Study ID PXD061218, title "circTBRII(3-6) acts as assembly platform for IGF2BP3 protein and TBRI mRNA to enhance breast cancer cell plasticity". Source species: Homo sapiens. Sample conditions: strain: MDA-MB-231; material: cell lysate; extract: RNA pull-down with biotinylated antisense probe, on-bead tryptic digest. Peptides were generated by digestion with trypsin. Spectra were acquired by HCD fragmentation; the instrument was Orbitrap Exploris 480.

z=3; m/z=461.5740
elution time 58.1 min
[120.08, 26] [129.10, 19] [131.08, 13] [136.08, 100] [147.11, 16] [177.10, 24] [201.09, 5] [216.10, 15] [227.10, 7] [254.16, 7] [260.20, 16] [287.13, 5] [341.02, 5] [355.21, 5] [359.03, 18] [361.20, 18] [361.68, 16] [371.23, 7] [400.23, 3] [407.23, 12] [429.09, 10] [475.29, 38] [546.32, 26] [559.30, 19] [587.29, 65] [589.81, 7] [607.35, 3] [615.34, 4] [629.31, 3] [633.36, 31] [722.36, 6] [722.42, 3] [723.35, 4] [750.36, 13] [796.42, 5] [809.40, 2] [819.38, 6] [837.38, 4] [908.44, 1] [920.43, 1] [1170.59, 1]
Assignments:
120.08  imm F
129.10  y1-H2O
136.08  imm Y
147.11  y1
177.10  a2
216.10  int(SQ)
227.10  int(PE)
254.16  int(RP)
260.20  y2
287.13  int(ASQ)
361.20  b3
371.23  y3-NH3
475.29  y4
546.32  y5
559.30  a5
587.29  b5
589.81  y10^2
615.34  y6-H2O
633.36  y6
722.36  a6
750.36  b6
796.42  y7
809.40  a7
819.38  b7-H2O
837.38  b7
Sequence: GFRPEYSASQLK
Conf.: confident
Calculated monoisotopic mass: 1381.6990 Da
Error: +0.8 ppm
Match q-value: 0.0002
Protein: Poly [ADP-ribose] polymerase 1 (PARP1, P09874)
Residues: 171-182
Species: Homo sapiens
Measured neutral mass: 1381.700 Da
Order not fixed by the main ion series: G1-F2, P4-E5, S9-Q10